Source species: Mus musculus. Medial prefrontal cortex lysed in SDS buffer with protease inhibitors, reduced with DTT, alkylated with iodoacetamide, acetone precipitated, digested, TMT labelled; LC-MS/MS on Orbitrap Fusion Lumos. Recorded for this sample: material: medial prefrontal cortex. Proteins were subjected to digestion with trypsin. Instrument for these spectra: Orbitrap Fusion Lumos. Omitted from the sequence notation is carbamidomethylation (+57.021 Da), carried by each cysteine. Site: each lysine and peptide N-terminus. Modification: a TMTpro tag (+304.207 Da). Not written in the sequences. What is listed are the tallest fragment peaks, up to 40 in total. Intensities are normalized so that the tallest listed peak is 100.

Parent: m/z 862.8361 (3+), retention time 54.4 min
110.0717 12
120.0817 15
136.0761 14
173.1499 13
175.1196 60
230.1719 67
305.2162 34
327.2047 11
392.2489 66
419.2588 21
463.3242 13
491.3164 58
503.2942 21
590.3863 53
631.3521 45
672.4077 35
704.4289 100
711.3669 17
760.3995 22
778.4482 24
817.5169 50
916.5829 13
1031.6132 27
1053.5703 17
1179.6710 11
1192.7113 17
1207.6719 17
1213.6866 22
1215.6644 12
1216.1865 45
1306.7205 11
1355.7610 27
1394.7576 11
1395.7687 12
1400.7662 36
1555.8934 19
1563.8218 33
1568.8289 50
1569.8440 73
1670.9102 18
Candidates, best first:
#1 SVVNLVDSIYKEQLNTR | 99%
PTMs: only the fixed ones
Formula: C102[13C]14H194N26[15N]4O35
Intensity explained: 57%
Bonds covered: 13 of 16
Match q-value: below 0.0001
From protein: Disintegrin and metalloproteinase domain-containing protein 23 (Adam23, Q9R1V7)
Organism: Mus musculus
Precursor neutral mass: 2585.486 Da
Residues whose order the peaks leave open: S8-I9, L14-T16
Labelled peaks: 175.12 [y1], 503.29 [y4], 631.35 [y5], 760.40 [y6], 1192.71 [y7], 1355.76 [y8], 1555.89 [y10], 778.45 [y10 2+], 1670.91 [y11], 392.25 [b1], 491.32 [b2], 590.39 [b3], 704.43 [b4], 817.52 [b5], 916.58 [b6], 1031.61 [b7], 463.32 [a2], 327.20 [internal VNL], 136.08 [immonium Y], 305.22 [tag ion]